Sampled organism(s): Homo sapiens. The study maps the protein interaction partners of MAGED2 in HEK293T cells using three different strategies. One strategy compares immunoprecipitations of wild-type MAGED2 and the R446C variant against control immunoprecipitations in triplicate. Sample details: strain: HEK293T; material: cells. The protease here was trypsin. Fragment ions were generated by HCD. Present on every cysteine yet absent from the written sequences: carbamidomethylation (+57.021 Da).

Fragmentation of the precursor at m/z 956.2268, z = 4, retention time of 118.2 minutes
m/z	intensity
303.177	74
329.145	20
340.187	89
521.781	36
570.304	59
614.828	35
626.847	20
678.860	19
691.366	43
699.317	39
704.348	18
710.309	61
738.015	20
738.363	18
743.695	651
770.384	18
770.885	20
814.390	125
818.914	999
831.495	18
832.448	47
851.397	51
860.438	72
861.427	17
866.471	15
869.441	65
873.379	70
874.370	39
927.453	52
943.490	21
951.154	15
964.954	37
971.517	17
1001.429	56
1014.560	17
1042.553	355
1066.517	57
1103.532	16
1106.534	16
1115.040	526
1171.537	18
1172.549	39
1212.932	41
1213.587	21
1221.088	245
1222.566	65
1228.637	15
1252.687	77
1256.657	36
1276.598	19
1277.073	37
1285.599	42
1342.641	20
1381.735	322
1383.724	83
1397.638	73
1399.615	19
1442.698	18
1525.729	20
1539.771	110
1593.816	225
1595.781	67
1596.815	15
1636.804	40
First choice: VSTDLLREGAPIEPDPPVSHWKPEAVQYYEDGAR 90%
PTMs: none
Chemical formula: C171H257N45O55
Calculated monoisotopic mass: 3820.8697 Da
Precursor mass error: +2.2 ppm
Protein match: Serine/threonine-protein phosphatase PGAM5, mitochondrial (PGAM5, Q96HS1)
Position in protein: 170-203
Taxon: Homo sapiens
Precursor neutral mass: 3820.878 Da
Residues the ladder does not order: V1-G9, P17-W21, P23-E24, A25-V26, Y29-D31, G32-R34
Fragment annotation:
303.177	74	y3
329.145	20	?
340.187	89	int. PIE
521.781	36	b10++
570.304	59	b11++
614.828	35	?
626.847	20	b12++
678.860	19	?
691.366	43	b13++
699.317	39	y12++
704.348	18	int. PPVSHW
710.309	61	y6
738.015	20	?
738.363	18	?
743.695	651	y19+++
770.384	18	?
770.885	20	?
814.390	125	y21+++
818.914	999	?
831.495	18	?
832.448	47	?
851.397	51	?
860.438	72	?
861.427	17	?
866.471	15	?
869.441	65	?
873.379	70	y7
874.370	39	?
927.453	52	y24+++
943.490	21	?
951.154	15	?
964.954	37	?
971.517	17	b9
1001.429	56	y8
1014.560	17	a10
1042.553	355	b10
1066.517	57	y18++
1103.532	16	?
1106.534	16	y19-NH3++
1115.040	526	y19++
1171.537	18	y10
1172.549	39	y20++
1212.932	41	?
1213.587	21	?
1221.088	245	y21++
1222.566	65	?
1228.637	15	?
1252.687	77	b12
1256.657	36	?
1276.598	19	y22-H2O++
1277.073	37	y22-NH3++
1285.599	42	y22++
1342.641	20	?
1381.735	322	b13
1383.724	83	?
1397.638	73	y12
1399.615	19	?
1442.698	18	?
1525.729	20	y13
1539.771	110	?
1593.816	225	b15
1595.781	67	?
1596.815	15	?
1636.804	40	?